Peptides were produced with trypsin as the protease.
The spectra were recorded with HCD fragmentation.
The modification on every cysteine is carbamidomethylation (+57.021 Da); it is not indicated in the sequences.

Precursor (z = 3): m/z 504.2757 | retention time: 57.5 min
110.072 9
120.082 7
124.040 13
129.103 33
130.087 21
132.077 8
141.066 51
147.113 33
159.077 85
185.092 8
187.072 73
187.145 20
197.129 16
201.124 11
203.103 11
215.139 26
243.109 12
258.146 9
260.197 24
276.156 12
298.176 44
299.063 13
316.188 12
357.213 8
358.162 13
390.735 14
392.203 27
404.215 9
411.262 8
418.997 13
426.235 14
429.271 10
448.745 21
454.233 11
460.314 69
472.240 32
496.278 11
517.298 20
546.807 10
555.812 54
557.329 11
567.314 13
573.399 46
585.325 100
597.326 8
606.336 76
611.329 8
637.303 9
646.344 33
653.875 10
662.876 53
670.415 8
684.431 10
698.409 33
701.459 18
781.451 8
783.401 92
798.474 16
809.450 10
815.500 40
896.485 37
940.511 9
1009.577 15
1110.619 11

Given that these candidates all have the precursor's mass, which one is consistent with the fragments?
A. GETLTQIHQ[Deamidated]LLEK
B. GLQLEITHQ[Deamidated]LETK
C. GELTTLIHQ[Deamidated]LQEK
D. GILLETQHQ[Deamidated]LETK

C, which is GELTTLIHQ[Deamidated]LQEK. Number of matched b and y ions: 8 for A, 1 for B, 15 for C and 1 for D.

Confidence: high, 99%
Fragment matches: 110.072 [imm H] | 129.103 [y1-H2O+] | 130.087 [y1-NH3+] | 147.113 [y1+] | 159.077 [a2+] | 185.092 [internal-TT-H2O] | 187.072 [b2+] | 187.145 [internal-LT-CO] | 197.129 [internal-LT-H2O] | 203.103 [internal-TT] | 215.139 [internal-LT] | 258.146 [y2-H2O+] | 276.156 [y2+] | 298.176 [internal-LTT-H2O] | 316.188 [internal-LTT] | 392.203 [y6++] | 404.215 [y3+] | 429.271 [internal-LTTL] | 448.745 [y7++] | 496.278 [y8-H2O++] | 517.298 [y4+] | 546.807 [y9-H2O++] | 555.812 [y9++] | 597.326 [b6-H2O+] | 606.336 [y10++] | 646.344 [y5+] | 653.875 [y11-H2O++] | 662.876 [y11++] | 783.401 [y6+] | 896.485 [y7+] | 1009.577 [y8+] | 1110.619 [y9+]
Further peaks fit a co-eluting peptide: KVEDLLNQISLLK [z=3] - 260.197 [y2+] | 357.213 [b3+] | 460.314 [y4+] | 472.240 [b4+] | 573.399 [y5+] | 585.325 [b5+] | 698.409 [b6+] | 701.459 [y6+] | 815.500 [y7+] | 940.511 [b8+]